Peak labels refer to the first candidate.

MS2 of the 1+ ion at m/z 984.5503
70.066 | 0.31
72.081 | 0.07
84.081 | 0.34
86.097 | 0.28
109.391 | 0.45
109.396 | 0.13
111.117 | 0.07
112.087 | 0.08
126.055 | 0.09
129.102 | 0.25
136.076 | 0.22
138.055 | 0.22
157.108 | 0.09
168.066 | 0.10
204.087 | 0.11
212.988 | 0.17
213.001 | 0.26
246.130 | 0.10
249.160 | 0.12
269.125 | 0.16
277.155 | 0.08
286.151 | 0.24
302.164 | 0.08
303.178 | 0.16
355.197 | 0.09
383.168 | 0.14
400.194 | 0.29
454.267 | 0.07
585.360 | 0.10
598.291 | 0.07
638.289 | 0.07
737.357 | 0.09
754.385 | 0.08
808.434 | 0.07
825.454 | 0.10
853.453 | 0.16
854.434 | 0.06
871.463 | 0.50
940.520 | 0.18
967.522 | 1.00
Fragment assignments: 70.066 = imm. P, 72.081 = imm. V, 86.097 = imm. L/I, 112.087 = imm. R-NH3, 286.151 = b2, 355.197 = int. PTGV, 400.194 = b3, 454.267 = int. PTGVV, 585.360 = y6, 598.291 = b5, 638.289 = b6-NH3, 737.357 = b7-NH3, 754.385 = b7, 825.454 = a8, 853.453 = b8, 967.522 = precursor-NH3
First choice: RENPTGVVL 0.99
Modified residues: none; Formula: C42H73N13O14; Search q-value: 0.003; Stretches of unproven order: R1-E2, P4-T5, G6-V7

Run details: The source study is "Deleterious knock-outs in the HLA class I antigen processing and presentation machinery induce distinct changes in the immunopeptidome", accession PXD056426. Sample organism: Homo sapiens. Recorded for this sample: strain: HAP1; material: cultured cells; extract: HLA class I immunopeptides (W6/32 immunoprecipitation). Which protease was used? None; the peptides were measured undigested. MS instrument: Q Exactive HF | fragmentation: HCD.